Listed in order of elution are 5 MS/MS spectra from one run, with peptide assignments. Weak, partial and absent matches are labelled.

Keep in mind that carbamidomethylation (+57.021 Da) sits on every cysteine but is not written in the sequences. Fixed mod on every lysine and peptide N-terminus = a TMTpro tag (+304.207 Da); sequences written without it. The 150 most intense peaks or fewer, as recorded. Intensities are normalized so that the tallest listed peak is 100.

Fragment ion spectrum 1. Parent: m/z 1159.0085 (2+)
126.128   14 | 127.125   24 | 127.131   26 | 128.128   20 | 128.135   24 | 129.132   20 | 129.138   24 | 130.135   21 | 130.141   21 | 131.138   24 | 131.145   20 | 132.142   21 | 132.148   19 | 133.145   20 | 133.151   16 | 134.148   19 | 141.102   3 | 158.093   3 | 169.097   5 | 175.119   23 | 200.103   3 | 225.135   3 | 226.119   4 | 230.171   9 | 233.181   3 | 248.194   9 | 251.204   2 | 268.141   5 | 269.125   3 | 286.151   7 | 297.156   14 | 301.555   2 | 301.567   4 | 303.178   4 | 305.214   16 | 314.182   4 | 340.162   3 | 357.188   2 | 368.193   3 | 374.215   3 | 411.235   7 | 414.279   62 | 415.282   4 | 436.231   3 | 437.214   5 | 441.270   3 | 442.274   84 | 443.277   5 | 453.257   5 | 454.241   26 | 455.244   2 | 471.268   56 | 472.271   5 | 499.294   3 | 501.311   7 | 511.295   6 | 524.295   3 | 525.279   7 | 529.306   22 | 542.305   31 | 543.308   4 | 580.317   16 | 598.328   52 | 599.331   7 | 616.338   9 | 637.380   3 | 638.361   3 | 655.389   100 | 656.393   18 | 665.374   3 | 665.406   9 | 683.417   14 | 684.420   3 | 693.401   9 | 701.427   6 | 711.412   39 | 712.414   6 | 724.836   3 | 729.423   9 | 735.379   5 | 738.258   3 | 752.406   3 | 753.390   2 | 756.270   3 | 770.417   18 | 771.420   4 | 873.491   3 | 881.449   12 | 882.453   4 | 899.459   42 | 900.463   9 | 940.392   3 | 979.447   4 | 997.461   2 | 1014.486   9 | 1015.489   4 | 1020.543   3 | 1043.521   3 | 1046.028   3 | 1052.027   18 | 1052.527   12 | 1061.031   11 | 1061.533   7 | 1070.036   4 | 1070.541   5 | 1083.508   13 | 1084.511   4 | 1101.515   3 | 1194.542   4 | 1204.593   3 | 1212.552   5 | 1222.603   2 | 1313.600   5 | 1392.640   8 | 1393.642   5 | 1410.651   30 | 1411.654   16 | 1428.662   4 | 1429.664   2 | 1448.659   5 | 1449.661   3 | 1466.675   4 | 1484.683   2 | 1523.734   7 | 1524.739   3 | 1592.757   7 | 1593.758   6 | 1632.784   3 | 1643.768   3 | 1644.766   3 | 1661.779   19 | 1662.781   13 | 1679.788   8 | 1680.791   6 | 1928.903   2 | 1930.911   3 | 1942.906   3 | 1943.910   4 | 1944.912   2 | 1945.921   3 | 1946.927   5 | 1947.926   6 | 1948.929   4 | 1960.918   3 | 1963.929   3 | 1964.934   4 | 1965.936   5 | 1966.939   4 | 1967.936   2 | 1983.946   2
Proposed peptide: HSS[Phospho]LPTES[Phospho]DEDIAPAQR - 75%; HSS[Phospho]LPT[Phospho]ESDEDIAPAQR - 20%
Same sequence; the site is what is uncertain.
Observed mass: 2316.002 Da
Peak identities (best match): 126.13 (reporter); 127.13 (reporter); 127.13 (reporter); 128.13 (reporter); 128.14 (reporter); 129.13 (reporter); 129.14 (reporter); 130.14 (reporter); 130.14 (reporter); 131.14 (reporter); 131.15 (reporter); 132.14 (reporter); 132.15 (reporter); 133.15 (reporter); 133.15 (reporter); 134.15 (reporter); 141.10 (AP-CO internal); 158.09 (y1-NH3); 169.10 (AP internal); 175.12 (y1); 200.10 (AQ internal); 286.15 (y2-NH3); 297.16 (PAQ internal); 303.18 (y2); 305.21 (tag ion); 357.19 (y3-NH3); 368.19 (APAQ internal); 374.22 (y3); 414.28 (a1); 415.28 (a1 isotope); 442.27 (b1); 443.28 (b1 isotope); 453.26 (y4-H2O); 454.24 (y4-NH3); 455.24 (y4-NH3 isotope); 471.27 (y4); 472.27 (y4 isotope); 501.31 (a2); 511.30 (b2-H2O); 525.28 (y5-NH3); 529.31 (b2); 542.31 (y5); 543.31 (y5 isotope); 598.33 (b3-H3PO4); 599.33 (b3-H3PO4 isotope); 638.36 (y6-NH3); 655.39 (y6); 656.39 (y6 isotope); 711.41 (b4-H3PO4); 712.41 (b4-H3PO4 isotope); 752.41 (y7-H2O); 753.39 (y7-NH3); 770.42 (y7); 771.42 (y7 isotope); 881.45 (y8-H2O); 882.45 (y8-H2O isotope); 899.46 (y8); 900.46 (y8 isotope); 997.46 (y9-NH3); 1014.49 (y9); 1015.49 (y9 isotope); 1083.51 (y10-H3PO4); 1084.51 (y10-H3PO4 isotope); 1212.55 (y11-H3PO4); 1313.60 (y12-H3PO4); 1410.65 (y13-H3PO4); 1411.65 (y13-H3PO4 isotope); 1523.73 (y14-H3PO4); 1524.74 (y14-H3PO4 isotope)

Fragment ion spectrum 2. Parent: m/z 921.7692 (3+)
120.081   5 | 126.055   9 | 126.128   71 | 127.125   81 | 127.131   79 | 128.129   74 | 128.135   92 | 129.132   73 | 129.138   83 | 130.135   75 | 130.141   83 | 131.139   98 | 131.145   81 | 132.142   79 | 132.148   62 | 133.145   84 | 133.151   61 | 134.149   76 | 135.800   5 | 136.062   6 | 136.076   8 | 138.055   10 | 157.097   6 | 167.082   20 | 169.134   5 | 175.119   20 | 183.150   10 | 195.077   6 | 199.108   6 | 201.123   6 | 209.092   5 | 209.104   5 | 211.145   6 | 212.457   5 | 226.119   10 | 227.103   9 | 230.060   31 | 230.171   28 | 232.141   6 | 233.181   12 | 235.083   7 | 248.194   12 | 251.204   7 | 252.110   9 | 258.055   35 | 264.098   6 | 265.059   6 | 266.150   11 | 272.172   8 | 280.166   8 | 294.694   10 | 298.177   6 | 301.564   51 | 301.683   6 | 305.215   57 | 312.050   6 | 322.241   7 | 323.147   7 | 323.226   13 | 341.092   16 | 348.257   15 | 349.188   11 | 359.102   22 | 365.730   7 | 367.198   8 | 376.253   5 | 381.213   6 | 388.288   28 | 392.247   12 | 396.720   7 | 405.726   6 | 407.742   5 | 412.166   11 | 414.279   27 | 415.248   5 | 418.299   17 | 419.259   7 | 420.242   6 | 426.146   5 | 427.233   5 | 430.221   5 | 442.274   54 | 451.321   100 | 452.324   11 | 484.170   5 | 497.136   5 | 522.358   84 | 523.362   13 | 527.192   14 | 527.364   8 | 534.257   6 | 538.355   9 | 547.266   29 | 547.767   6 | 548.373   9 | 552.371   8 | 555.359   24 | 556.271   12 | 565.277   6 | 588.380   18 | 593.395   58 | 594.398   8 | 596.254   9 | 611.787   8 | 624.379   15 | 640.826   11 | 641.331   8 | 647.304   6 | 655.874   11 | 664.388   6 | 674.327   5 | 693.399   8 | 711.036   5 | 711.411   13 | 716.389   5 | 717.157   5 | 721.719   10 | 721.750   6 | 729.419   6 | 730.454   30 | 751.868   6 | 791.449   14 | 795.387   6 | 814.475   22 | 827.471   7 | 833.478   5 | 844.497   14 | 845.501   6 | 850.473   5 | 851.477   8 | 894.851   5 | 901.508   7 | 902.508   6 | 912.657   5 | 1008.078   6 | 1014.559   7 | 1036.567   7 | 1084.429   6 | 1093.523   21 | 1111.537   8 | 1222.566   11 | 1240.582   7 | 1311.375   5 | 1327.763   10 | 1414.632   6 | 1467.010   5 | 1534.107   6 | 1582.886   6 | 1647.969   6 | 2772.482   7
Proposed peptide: HLSST[Phospho]S[Phospho]DDEPLSSVNHAAK - 60%; HLSS[Phospho]TS[Phospho]DDEPLSSVNHAAK - 10%; HLS[Phospho]STS[Phospho]DDEPLSSVNHAAK - 10%
Same sequence; the site is what is uncertain.
Observed mass: 2762.286 Da
Peak identities (best match): 126.13 (reporter); 127.13 (reporter); 127.13 (reporter); 128.13 (reporter); 128.14 (reporter); 129.13 (reporter); 129.14 (reporter); 130.14 (reporter); 130.14 (reporter); 131.14 (reporter); 131.15 (reporter); 132.14 (reporter); 132.15 (reporter); 133.15 (reporter); 133.15 (reporter); 134.15 (reporter); 280.17 (PLS-H2O internal); 298.18 (PLS internal); 305.22 (tag ion); 323.15 (NHA internal); 365.73 (y4++); 414.28 (a1); 442.27 (b1); 451.32 (y1); 452.32 (y1 isotope); 522.36 (y2); 523.36 (y2 isotope); 527.36 (a2); 555.36 (b2); 593.40 (y3); 594.40 (y3 isotope); 624.38 (b3-H2O); 655.87 (y10-NH3++); 664.39 (y10++); 711.41 (b4-H2O); 729.42 (b4); 730.45 (y4); 827.47 (y5-NH3); 844.50 (y5); 845.50 (y5 isotope); 1327.76 (y10)

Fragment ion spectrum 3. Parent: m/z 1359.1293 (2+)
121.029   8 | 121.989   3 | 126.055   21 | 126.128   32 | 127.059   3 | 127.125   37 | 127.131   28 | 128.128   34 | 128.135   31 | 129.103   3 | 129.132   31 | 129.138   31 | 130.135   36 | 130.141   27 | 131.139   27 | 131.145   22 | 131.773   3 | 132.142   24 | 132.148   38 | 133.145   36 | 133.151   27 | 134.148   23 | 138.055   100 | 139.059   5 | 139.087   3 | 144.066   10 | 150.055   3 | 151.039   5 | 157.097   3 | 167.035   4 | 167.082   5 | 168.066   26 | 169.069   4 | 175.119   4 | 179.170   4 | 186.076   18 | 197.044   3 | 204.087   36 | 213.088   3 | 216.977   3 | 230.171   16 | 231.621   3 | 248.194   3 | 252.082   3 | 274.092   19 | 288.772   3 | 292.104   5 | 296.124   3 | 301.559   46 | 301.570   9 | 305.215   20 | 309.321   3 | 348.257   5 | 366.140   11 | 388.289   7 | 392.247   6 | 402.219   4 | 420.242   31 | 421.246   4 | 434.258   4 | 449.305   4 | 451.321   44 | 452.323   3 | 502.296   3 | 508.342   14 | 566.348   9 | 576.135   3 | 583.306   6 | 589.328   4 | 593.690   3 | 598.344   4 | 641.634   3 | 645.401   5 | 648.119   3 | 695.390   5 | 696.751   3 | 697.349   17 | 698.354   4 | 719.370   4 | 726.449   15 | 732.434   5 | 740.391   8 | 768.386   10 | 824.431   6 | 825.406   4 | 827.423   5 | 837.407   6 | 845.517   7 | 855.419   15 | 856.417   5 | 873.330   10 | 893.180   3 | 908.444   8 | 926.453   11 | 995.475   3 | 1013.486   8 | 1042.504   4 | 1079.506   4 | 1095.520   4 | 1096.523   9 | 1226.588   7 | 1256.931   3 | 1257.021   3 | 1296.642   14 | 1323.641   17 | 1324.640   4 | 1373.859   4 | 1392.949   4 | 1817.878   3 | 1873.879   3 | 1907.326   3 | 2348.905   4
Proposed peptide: DYNASASTIS[Phospho]PPSSMEEDK - 75%; DYNASAST[Phospho]ISPPSSMEEDK - 25%
Same sequence; the site is what is uncertain.
Observed mass: 2716.244 Da
Peak identities (best match): 126.13 (reporter); 127.13 (reporter); 127.13 (reporter); 128.13 (reporter); 128.14 (reporter); 129.13 (reporter); 129.14 (reporter); 130.14 (reporter); 130.14 (reporter); 131.14 (reporter); 131.15 (reporter); 132.14 (reporter); 132.15 (reporter); 133.15 (reporter); 133.15 (reporter); 134.15 (reporter); 305.22 (tag ion); 392.25 (a1); 420.24 (b1); 421.25 (b1 isotope); 451.32 (y1); 452.32 (y1 isotope); 566.35 (y2); 583.31 (b2); 695.39 (y3); 697.35 (b3); 698.35 (b3 isotope); 740.39 (a4); 768.39 (b4); 824.43 (y4); 827.42 (a5); 837.41 (b5-H2O); 855.42 (b5); 856.42 (b5 isotope); 908.44 (b6-H2O); 926.45 (b6); 995.48 (b7-H2O); 1013.49 (b7); 1042.50 (y6); 1096.52 (b8-H2O); 1226.59 (y8); 1296.64 (b10-H3PO4); 1323.64 (y9); 1324.64 (y9 isotope)

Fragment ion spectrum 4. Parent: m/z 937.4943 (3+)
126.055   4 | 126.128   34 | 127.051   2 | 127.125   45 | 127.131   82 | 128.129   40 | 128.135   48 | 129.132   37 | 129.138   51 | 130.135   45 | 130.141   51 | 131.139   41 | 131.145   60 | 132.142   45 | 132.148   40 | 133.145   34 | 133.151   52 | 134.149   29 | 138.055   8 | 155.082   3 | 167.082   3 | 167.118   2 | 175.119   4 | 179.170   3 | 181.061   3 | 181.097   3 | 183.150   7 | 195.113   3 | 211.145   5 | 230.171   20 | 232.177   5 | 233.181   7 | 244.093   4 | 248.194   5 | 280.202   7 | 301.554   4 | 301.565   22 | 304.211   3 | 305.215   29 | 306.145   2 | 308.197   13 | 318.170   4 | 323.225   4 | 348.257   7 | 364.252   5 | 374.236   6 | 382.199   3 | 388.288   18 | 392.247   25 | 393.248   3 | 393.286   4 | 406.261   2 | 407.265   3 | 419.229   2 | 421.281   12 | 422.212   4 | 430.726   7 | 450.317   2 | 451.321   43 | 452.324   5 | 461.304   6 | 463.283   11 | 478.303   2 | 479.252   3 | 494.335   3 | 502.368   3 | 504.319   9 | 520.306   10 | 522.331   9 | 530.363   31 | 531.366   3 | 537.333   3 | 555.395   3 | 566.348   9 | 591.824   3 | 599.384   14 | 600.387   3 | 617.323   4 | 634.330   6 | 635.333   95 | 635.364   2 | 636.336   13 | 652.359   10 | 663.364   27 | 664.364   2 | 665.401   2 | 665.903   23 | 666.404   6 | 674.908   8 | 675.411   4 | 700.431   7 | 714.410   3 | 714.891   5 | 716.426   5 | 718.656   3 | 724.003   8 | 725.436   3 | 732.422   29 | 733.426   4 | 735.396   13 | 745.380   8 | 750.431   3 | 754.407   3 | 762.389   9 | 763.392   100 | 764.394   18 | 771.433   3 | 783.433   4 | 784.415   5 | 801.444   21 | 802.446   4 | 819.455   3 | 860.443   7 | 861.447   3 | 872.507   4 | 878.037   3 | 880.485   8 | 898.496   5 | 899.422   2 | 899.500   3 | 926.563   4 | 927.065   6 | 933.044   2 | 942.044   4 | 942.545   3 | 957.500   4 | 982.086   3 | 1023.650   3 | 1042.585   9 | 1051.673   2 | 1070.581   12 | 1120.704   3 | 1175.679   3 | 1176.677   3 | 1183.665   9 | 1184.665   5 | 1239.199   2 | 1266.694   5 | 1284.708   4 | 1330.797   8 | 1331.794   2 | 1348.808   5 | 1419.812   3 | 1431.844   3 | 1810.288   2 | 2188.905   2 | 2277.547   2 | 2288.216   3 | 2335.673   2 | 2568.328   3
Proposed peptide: SAGDQPPLLT[Phospho]PKS[Phospho]PSDK - 80%; SAGDQPPLLT[Phospho]PKSPS[Phospho]DK - 15%
Same sequence; the site is what is uncertain.
Observed mass: 2809.461 Da
Peak identities (best match): 126.13 (reporter); 127.13 (reporter); 127.13 (reporter); 128.13 (reporter); 128.14 (reporter); 129.13 (reporter); 129.14 (reporter); 130.14 (reporter); 130.14 (reporter); 131.14 (reporter); 131.15 (reporter); 132.14 (reporter); 132.15 (reporter); 133.15 (reporter); 133.15 (reporter); 134.15 (reporter); 167.12 (PP-CO internal); 183.15 (PL-CO internal); 195.11 (PP internal); 211.15 (PL internal); 244.09 (DQ internal); 305.22 (tag ion); 308.20 (PPL internal); 364.25 (a1); 392.25 (b1); 393.25 (b1 isotope); 421.28 (PPLL internal); 451.32 (y1); 452.32 (y1 isotope); 463.28 (b2); 502.37 (PK-CO internal); 520.31 (b3); 530.36 (PK internal); 531.37 (PK internal isotope); 566.35 (y2); 617.32 (b4-H2O); 635.33 (b4); 635.36 (y3-H2O); 636.34 (b4 isotope); 674.91 (y7-H3PO4++); 675.41 (y7-H3PO4++ isotope); 714.89 (y7-H2O++); 732.42 (y4-H2O); 733.43 (y4-H2O isotope); 735.40 (a5); 745.38 (b5-H2O); 750.43 (y4); 763.39 (b5); 764.39 (y14+++); 819.46 (y5-H3PO4); 860.44 (b6); 861.45 (b6 isotope); 899.42 (y5-H2O); 957.50 (b7); 1042.59 (a8); 1070.58 (b8); 1183.67 (b9); 1184.67 (b9 isotope); 1266.69 (b10-H3PO4); 1348.81 (y7-H3PO4)

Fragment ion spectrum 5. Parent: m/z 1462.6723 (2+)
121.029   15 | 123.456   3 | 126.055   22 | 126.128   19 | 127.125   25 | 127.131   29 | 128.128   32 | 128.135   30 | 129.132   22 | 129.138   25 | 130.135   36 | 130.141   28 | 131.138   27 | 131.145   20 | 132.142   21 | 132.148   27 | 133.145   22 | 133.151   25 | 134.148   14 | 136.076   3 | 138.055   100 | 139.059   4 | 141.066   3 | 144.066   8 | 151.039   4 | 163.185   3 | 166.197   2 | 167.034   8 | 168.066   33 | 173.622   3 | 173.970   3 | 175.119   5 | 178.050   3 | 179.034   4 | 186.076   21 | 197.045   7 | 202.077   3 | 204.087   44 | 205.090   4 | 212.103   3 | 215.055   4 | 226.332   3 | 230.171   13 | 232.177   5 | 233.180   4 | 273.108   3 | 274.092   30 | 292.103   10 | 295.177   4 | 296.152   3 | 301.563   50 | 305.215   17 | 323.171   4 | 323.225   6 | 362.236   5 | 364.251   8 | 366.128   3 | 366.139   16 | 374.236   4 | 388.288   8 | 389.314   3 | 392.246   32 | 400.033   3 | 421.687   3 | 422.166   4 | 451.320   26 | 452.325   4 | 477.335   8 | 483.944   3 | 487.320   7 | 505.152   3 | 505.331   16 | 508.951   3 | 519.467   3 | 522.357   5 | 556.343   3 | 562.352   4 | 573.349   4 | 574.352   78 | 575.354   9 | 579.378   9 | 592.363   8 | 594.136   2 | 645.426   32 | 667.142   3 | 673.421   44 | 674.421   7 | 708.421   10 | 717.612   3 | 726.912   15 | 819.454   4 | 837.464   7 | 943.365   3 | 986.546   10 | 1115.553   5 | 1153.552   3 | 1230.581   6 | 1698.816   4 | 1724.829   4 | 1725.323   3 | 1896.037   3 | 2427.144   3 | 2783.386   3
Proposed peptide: SLS[Phospho]VPTDSGVTS[Phospho]VDYDEEQK - 25%; SLS[Phospho]VPTDS[Phospho]GVTSVDYDEEQK - 20%; SLS[Phospho]VPTDSGVT[Phospho]SVDYDEEQK - 20%; SLSVPT[Phospho]DSGVTS[Phospho]VDYDEEQK - 10%
Same sequence; the site is what is uncertain.
Observed mass: 2923.330 Da
Peak identities (best match): 126.13 (reporter); 127.13 (reporter); 127.13 (reporter); 128.13 (reporter); 128.14 (reporter); 129.13 (reporter); 129.14 (reporter); 130.14 (reporter); 130.14 (reporter); 131.14 (reporter); 131.15 (reporter); 132.14 (reporter); 132.15 (reporter); 133.15 (reporter); 133.15 (reporter); 134.15 (reporter); 136.08 (Imm-Y); 305.22 (tag ion); 364.25 (a1); 392.25 (b1); 451.32 (y1); 452.33 (y1 isotope); 477.34 (a2); 487.32 (b2-H2O); 505.33 (b2); 562.35 (y2-NH3); 574.35 (b3-H3PO4); 575.35 (b3-H3PO4 isotope); 579.38 (y2); 673.42 (b4-H3PO4); 674.42 (b4-H3PO4 isotope); 708.42 (y3); 819.45 (y4-H2O); 837.46 (y4); 986.55 (b7-H3PO4); 1115.55 (y6); 1153.55 (b8-H2O); 1230.58 (y7)

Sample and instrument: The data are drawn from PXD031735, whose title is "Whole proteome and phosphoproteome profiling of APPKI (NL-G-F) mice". The sample derives from Mus musculus. Sample conditions: material: brain. Cleaved with trypsin. These are HCD spectra acquired on Q Exactive HF.